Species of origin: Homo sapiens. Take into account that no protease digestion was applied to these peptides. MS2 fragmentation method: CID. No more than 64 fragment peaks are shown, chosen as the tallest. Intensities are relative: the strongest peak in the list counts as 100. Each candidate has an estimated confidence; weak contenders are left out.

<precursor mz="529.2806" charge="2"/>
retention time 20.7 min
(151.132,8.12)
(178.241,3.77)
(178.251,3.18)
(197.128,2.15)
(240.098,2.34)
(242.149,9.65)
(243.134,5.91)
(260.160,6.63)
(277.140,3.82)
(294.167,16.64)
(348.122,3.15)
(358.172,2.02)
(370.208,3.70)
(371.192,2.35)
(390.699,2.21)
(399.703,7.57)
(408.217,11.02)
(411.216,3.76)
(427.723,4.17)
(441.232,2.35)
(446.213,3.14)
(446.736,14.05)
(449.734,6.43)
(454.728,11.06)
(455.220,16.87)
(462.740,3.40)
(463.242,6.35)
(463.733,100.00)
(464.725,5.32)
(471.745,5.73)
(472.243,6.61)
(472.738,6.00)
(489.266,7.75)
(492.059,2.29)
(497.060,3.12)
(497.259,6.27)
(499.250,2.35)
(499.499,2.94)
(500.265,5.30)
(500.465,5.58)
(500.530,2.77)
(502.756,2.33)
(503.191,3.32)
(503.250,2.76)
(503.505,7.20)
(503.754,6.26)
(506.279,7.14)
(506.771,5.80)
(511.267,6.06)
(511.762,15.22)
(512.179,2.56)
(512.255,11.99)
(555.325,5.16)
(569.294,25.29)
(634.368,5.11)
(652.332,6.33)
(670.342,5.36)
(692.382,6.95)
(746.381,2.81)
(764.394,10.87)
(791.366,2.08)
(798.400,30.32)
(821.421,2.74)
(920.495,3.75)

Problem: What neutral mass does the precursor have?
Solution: 1056.547 Da, i.e. (m/z − 1.00728) × 2.

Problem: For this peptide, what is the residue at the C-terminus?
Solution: Leucine or isoleucine, L/I.

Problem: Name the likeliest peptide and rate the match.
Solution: HRFQTQQL
Confidence: secure

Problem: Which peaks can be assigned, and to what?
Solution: y2-H2O = 242.149, y2-NH3 = 243.134, y2 = 260.160, b2-NH3 = 277.140, b2 = 294.167, int. QTQ = 358.172, y3-H2O = 370.208, y3-NH3 = 371.192, b6-H2O++ = 390.699, b6++ = 399.703, b3 = 441.232, b7-H2O++ = 454.728, b7-NH3++ = 455.220, b7++ = 463.733, y4-NH3 = 472.243, y4 = 489.266, b4 = 569.294, b5-H2O = 652.332, b5 = 670.342, y6-H2O = 746.381, y6 = 764.394, b6 = 798.400, y7 = 920.495

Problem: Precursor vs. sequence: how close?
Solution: With a calculated m/z of 529.2805, the error comes to +0.2 ppm.

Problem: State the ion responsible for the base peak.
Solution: At m/z 463.733 the ion is b7++, which denotes the first 7 residues (HRFQTQQ), charge 2+.